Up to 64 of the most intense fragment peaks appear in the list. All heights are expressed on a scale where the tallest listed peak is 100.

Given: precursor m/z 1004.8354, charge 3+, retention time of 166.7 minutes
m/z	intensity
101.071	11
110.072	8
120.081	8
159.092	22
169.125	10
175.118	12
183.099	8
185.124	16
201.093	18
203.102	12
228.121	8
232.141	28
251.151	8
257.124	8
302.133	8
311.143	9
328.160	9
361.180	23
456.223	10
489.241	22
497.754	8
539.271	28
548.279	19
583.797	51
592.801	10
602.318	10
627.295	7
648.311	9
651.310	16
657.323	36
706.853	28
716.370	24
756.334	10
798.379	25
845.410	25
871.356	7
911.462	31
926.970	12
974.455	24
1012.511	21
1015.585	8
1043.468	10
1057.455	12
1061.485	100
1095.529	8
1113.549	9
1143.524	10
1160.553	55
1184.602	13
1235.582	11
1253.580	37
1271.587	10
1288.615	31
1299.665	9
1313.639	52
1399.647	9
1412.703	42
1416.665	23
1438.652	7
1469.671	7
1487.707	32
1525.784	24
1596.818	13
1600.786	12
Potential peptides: {"HIGEDVFLTTAEVIAQQVSEENLQEGR": "99%"}
PTMs: none
Calculated monoisotopic mass: 3011.4836 Da
Explained intensity: 79%
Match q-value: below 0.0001
Precursor neutral mass: 3011.484 Da
Order taken from the database: H1-I2, G3-V6
Peak annotations: y9 1061.485; y10 1160.553; b12 1313.639; b11-H2O++ 583.797; b13 1412.703; b12++ 657.323; y13 1487.707; b8 911.462; y11 1288.615; y2 232.141; b13++ 706.853; y7 845.410; b7 798.379; y8 974.455; b14 1525.784; y6 716.370; y12 1416.665; y3 361.180; y4 489.241; b9 1012.511; b10-H2O++ 548.279; b6 651.310; b11 1184.602; b15 1596.818; internal-TT 203.102; b17++ 926.970; y14 1600.786; y1 175.118; imm. Q 101.071; y10-NH3 1143.524; y11-NH3 1271.587; y9-H2O 1043.468; y5 602.318; b11++ 592.801; y12-NH3 1399.647; internal-AQQ 328.160; b10 1113.549; b12-H2O++ 648.311; imm. H 110.072; internal-QQ 257.124; b2 251.151; internal-TAE 302.133; b9-H2O++ 497.754; imm. F 120.081

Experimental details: Organism of origin: Gallus gallus. Recorded for this sample: strain: specific-pathogen-free White Leghorn; material: spleen; time: 4 days post-infection. Proteolysis: trypsin. Source instrument: Q Exactive.